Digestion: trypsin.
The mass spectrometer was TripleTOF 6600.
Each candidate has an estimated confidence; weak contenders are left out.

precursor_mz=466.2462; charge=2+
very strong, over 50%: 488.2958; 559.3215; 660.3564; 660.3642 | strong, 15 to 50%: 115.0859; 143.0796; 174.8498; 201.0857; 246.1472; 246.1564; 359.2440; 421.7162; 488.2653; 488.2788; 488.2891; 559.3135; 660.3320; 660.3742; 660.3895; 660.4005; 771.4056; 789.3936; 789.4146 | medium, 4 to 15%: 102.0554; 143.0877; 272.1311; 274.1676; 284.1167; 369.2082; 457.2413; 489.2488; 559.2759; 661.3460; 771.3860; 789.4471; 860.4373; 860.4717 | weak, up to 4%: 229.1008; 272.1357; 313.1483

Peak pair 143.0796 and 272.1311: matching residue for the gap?
The spacing of 129.0515 matches glutamate (E), whose residue mass is 129.0426.

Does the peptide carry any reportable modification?
No, nothing to report.

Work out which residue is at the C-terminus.
That is arginine (R).

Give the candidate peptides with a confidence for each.
AAETAELAR (prob. 99%)

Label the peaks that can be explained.
102.06 → imm E
115.09 → a2
143.08 → b2
201.09 → int AE
246.16 → y2
272.13 → b3
359.24 → y3
421.72 → y8-H2O++
457.24 → prec-H2O++
488.28 → y4
559.32 → y5
660.36 → y6
771.41 → y7-H2O
789.41 → y7
860.44 → y8

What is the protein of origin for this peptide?
Uncharacterized protein (QYE76_016248, A0AAD8U5Y0), residues 154 to 162.

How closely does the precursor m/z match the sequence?
Calc. m/z 466.2458, error +0.8 ppm.

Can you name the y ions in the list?
y2, y3, y4, y5, y6, y7 and y8.

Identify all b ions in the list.
b2 and b3.